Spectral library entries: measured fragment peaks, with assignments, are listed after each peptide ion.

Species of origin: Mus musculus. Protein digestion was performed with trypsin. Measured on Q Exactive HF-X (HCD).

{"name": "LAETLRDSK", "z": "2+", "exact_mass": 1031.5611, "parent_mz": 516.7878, "mz_values": [919.473, 887.429, 849.447, 848.432, 845.452, 827.433, 799.423, 732.369, 719.395, 714.353, 699.351, 675.349, 586.264, 584.327, 578.288, 529.243, 508.263, 507.780, 500.509, 500.258, 500.008, 490.746, 473.754, 471.241, 460.242, 450.199, 424.724, 423.230, 415.717, 414.220, 396.254, 384.555, 384.220, 366.688, 359.189, 338.179, 314.169, 284.160, 283.177, 262.139, 234.144, 226.155, 226.117, 216.826, 216.800, 215.138, 189.087, 187.143, 185.128, 171.076, 161.092, 157.134, 155.081, 147.113, 143.082, 130.086, 129.102, 116.071, 110.071, 102.055, 101.107, 98.060, 86.097, 84.081], "intensity_values": [61, 178, 46, 83, 356, 67, 93, 767, 66, 83, 108, 288, 189, 48, 70, 127, 153, 60, 169, 275, 159, 54, 332, 107, 102, 216, 83, 746, 49, 51, 48, 67, 101, 303, 77, 159, 55, 274, 106, 205, 240, 246, 69, 73, 74, 60, 635, 156, 192, 149, 496, 206, 57, 621, 303, 399, 609, 242, 104, 47, 51, 54, 999, 412], "ann": ["y8", "", "", "y7", "", "", "b7", "", "y6", "", "", "", "", "", "", "", "p-NH3++", "p-H2O++", "", "", "", "", "", "", "y8++", "", "y7++", "", "y7-H2O++", "", "", "", "", "", "", "", "b3", "", "", "", "y2", "", "", "", "", "", "", "", "b2", "", "", "a2", "", "y1", "", "y1-NH3", "y1-H2O", "", "", "imm E", "imm K", "", "imm L/I", "imm K-NH3"]}
Confidence: 0.99

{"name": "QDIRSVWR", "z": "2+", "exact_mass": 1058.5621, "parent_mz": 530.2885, "mz_values": [885.445, 799.444, 709.394, 699.386, 686.367, 682.347, 642.368, 638.360, 547.298, 533.762, 521.778, 521.283, 512.770, 502.345, 500.760, 500.275, 491.767, 491.293, 485.254, 469.265, 466.253, 460.266, 411.633, 411.252, 408.746, 400.232, 383.277, 361.197, 344.169, 327.146, 319.686, 312.155, 272.173, 267.116, 266.124, 258.145, 253.167, 244.094, 226.084, 219.082, 215.139, 201.123, 195.089, 175.119, 173.130, 159.091, 158.092, 157.110, 155.082, 147.113, 138.055, 136.076, 130.087, 129.102, 120.081, 115.088, 112.087, 110.073, 104.054, 102.056, 101.072, 86.097, 84.081, 84.045], "intensity_values": [15, 11, 16, 26, 25, 22, 20, 26, 79, 12, 187, 141, 95, 12, 12, 11, 15, 41, 15, 16, 16, 22, 11, 16, 999, 24, 18, 35, 27, 13, 13, 20, 17, 16, 13, 11, 13, 22, 14, 16, 34, 27, 18, 170, 14, 53, 37, 15, 12, 38, 35, 32, 34, 75, 72, 22, 32, 23, 12, 42, 25, 170, 58, 40], "ann": ["b7", "y6-NH3", "", "b6", "y5-NH3", "b6-NH3", "", "", "y4", "", "p-NH3++", "p-H2O++", "", "", "", "", "", "", "", "", "y7++", "y3", "", "", "y6++", "y6-NH3++", "", "y2", "y2-NH3", "", "", "", "", "", "", "", "", "b2", "b2-H2O", "", "", "", "", "y1", "", "imm W", "y1-NH3", "y1-H2O", "", "", "", "", "", "", "", "", "imm R-NH3", "", "", "", "a1", "imm L/I", "", "imm Q-NH3"]}
Confidence: 0.99

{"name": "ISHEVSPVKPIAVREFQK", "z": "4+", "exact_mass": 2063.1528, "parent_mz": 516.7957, "mz_values": [1088.620, 1087.635, 990.565, 941.508, 878.483, 877.495, 840.751, 801.407, 766.447, 749.940, 669.406, 657.349, 653.848, 653.326, 651.355, 651.025, 649.328, 644.357, 636.325, 635.313, 629.309, 622.650, 622.349, 622.011, 617.827, 613.649, 613.336, 612.348, 608.366, 604.304, 600.367, 597.903, 585.638, 584.350, 570.973, 570.328, 566.288, 544.318, 543.750, 540.247, 529.313, 513.278, 508.273, 500.287, 488.773, 488.522, 484.268, 471.620, 471.287, 467.016, 466.768, 453.209, 363.212, 354.141, 338.182, 258.144, 249.124, 225.098, 211.143, 201.123, 183.150, 173.128, 169.134, 147.113], "intensity_values": [159, 334, 86, 142, 100, 270, 101, 129, 123, 92, 210, 121, 96, 315, 129, 91, 160, 139, 104, 217, 100, 156, 133, 101, 135, 85, 158, 252, 239, 109, 84, 108, 103, 158, 108, 91, 182, 999, 103, 144, 104, 117, 132, 88, 197, 190, 126, 87, 86, 183, 276, 166, 103, 99, 99, 96, 89, 176, 84, 149, 217, 168, 108, 327], "ann": ["", "y9", "y8", "", "", "y7", "", "", "", "y13++", "", "", "", "b6", "y17+++ M+1", "y17+++", "", "", "", "b6-H2O", "", "", "y16+++ M+1", "y16+++", "", "", "", "", "y10++", "", "", "", "", "", "", "", "b5", "y9++", "", "", "", "", "", "y13+++", "y17++++ M+1", "y17++++", "", "y12+++ M+1", "y12+++", "y16++++ M+1", "y16++++", "internal SHEV", "y9+++", "internal SHE", "b3", "y2-NH3", "", "", "", "b2", "", "a2", "", "y1"]}
Confidence: 0.99